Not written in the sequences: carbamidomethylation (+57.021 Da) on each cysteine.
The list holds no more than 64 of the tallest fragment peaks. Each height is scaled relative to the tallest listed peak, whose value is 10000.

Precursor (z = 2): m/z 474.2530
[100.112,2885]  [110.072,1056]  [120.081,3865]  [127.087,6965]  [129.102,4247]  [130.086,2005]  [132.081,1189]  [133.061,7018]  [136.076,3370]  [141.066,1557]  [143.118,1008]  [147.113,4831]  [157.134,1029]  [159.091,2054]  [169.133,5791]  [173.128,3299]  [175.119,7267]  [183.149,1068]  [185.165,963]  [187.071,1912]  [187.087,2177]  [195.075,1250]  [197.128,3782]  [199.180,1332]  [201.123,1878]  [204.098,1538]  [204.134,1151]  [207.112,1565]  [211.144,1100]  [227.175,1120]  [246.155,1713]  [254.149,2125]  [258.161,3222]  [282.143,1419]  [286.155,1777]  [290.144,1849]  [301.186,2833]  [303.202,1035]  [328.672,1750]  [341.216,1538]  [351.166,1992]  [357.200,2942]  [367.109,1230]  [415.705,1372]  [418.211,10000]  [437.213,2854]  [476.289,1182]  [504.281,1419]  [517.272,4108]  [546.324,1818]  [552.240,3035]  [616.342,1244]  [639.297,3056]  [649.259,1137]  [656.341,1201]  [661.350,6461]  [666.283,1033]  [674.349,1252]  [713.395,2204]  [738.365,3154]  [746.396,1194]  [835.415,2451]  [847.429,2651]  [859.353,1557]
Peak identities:
| m/z | ion |
|---|---|
| 175.12 | y1 +R |
| 290.14 | y2 +D |
| 517.27 | y5 +VAG |
| 616.34 | y6 +V |
| 713.40 | y7 +P |
| 357.20 | y7^2+ |
| 207.11 | a2 |
| 120.08 | F immonium |
Leading candidate: FSPVVAGDR
Conf.: 95%
Other possibilities: none close
Modifications: none | Molecular formula: C42H66N12O13 | Calculated monoisotopic mass: 946.4872 Da | Bond coverage: 5 of 8 | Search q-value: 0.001 | Residues the ladder does not order: F1-S2, V5-G7

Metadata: The specimen is from Arabidopsis thaliana. Sample conditions: material: anthers; time: flower stage 12-15; genotype: QQS overexpression (35S:QQS-GFP); extract: anti-GFP immunoprecipitation. The sample was digested using trypsin. Instrument: LTQ, HCD.